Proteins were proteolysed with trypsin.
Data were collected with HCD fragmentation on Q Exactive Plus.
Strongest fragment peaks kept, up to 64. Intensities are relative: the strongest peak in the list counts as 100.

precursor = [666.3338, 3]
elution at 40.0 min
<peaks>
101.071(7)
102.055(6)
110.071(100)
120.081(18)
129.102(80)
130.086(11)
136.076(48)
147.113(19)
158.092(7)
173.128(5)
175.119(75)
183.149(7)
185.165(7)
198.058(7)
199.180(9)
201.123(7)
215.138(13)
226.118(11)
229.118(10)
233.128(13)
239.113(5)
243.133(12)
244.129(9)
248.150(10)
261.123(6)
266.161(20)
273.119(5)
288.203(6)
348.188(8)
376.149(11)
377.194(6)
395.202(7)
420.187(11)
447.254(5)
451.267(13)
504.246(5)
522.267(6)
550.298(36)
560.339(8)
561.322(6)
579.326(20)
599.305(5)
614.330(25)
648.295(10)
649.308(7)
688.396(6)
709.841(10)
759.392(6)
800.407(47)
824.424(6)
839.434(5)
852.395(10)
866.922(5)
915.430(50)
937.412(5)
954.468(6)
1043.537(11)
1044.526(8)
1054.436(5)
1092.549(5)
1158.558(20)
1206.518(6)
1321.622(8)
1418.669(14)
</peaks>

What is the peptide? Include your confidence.
HKELAPYDKDWYYIR (confident, 99%)

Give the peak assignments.
110.071 immonium H | 175.119 y1 | 915.430 y6 | 136.076 immonium Y | 800.407 y5 | 614.330 y4 | 579.326 b5 | 266.161 b2 | 1158.558 y8 | 1418.669 y10 | 233.128 int PY-CO | 451.267 y3 | 215.138 int EL-CO | 243.133 int EL | 376.149 int PYD | 1043.537 y7 | 248.150 b2-H2O | 709.841 y10++ | 244.129 int DK | 1321.622 y9 | 395.202 b3 | 158.092 y1-NH3 | 261.123 int PY | 377.194 b3-H2O | 102.055 immonium E | 954.468 b8 | 522.267 y7++ | 288.203 y2 | 561.322 b5-H2O | 599.305 b10++ | 504.246 int PYDK | 839.434 b7

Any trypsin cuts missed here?
2 altogether: after K2 and K9.

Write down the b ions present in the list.
b2, b3, b5, b7, b8 and b10.

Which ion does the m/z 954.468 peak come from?
It is b8 at m/z 954.468: the first 8 residues (HKELAPYD), charge 1+.

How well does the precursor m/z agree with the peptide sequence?
Referenced to the computed m/z of 666.3354, the error is -2.4 ppm.